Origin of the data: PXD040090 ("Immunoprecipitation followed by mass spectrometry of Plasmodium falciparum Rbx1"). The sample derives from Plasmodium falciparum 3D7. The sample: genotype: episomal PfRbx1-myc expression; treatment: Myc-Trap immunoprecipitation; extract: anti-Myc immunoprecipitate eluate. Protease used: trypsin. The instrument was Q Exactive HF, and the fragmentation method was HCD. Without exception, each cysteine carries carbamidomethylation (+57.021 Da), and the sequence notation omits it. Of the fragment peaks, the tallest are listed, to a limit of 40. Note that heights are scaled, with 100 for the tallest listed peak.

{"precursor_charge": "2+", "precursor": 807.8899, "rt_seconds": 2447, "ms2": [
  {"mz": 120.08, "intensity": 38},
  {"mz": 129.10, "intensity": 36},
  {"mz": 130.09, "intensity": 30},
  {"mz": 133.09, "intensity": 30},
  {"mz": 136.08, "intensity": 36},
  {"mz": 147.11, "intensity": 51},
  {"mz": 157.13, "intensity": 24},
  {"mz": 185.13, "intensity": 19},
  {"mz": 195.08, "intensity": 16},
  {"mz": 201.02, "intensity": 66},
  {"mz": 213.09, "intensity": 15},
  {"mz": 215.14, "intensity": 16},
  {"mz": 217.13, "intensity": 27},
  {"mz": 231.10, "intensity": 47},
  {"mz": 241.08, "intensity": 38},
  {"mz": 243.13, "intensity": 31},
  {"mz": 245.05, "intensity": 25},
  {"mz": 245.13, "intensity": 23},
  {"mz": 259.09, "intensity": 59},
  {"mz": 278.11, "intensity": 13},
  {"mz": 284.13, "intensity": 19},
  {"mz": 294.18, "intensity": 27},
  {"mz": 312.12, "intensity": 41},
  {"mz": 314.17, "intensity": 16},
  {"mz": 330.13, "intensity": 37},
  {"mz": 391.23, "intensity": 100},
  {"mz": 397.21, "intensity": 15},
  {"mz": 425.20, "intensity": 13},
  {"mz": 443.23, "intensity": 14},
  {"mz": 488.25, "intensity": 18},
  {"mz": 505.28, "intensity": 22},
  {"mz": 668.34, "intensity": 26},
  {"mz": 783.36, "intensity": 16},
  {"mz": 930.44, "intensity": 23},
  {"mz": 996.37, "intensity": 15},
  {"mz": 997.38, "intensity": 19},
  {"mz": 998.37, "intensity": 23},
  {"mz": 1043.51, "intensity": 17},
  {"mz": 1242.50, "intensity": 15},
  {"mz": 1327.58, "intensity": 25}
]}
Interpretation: EEALELFDYNPFK
Match confidence: 0.99
Other contenders: none in contention
Share of listed intensity explained: 74%
Cleavages seen: 10 of 12
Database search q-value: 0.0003
Protein: threonine--tRNA ligase (PF3D7_1126000, Q8IIA4)
Location: 431-443
Taxon: Plasmodium falciparum
Precursor neutral mass: 1613.765 Da
What each peak is: y1 147.11; y2 294.18; y3 391.23; y4 505.28; y5 668.34; y6 783.36; y7 930.44; y8 1043.51; b2 259.09; b3 330.13; y1-H2O 129.10; y1-NH3 130.09; y4-NH3 488.25; b2-H2O 241.08; b3-H2O 312.12; b4-H2O 425.20; a2 231.10; internal AL-CO 157.13; internal AL 185.13; internal LE-CO 215.14; internal PF-CO 217.13; internal LE 243.13; internal PF 245.13; internal YN 278.11; internal EAL 314.17; immonium F 120.08; immonium Y 136.08